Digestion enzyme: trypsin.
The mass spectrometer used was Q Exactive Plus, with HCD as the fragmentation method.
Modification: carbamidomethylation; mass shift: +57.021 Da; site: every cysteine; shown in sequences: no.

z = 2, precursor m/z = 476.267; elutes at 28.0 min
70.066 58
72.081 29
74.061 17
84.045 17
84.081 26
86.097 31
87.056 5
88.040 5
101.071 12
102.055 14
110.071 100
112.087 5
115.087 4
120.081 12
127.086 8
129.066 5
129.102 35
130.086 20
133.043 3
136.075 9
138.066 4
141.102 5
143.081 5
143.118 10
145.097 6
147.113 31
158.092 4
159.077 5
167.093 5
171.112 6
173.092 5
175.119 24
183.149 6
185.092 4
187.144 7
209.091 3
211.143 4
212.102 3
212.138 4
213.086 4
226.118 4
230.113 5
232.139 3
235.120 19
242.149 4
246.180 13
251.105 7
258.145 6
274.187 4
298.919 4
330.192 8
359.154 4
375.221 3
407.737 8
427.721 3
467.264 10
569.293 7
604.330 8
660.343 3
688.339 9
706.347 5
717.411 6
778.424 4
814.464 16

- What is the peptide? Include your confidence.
  HPLTQEVK (0.99)

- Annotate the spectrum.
  70.066 [imm P], 72.081 [imm V], 74.061 [imm T], 84.045 [imm E-H2O], 84.081 [imm K-NH3], 86.097 [imm L/I], 101.071 [imm Q], 102.055 [imm E], 110.071 [imm H], 129.102 [y1-H2O], 130.086 [y1-NH3], 147.113 [y1], 183.149 [internal PL-CO], 211.143 [internal PL], 212.102 [internal TQ-H2O], 230.113 [internal TQ], 235.120 [b2], 246.180 [y2], 330.192 [b3-H2O], 359.154 [internal TQE], 375.221 [y3], 407.737 [y7²⁺], 467.264 [precursor-H2O²⁺], 569.293 [internal PLTQE], 604.330 [y5], 688.339 [b6-H2O], 706.347 [b6], 717.411 [y6], 814.464 [y7]

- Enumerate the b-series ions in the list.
  b2 and b6.

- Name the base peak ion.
  Peak at m/z 110.071, assigned imm H: the immonium ion of histidine.

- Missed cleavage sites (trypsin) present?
  No, none.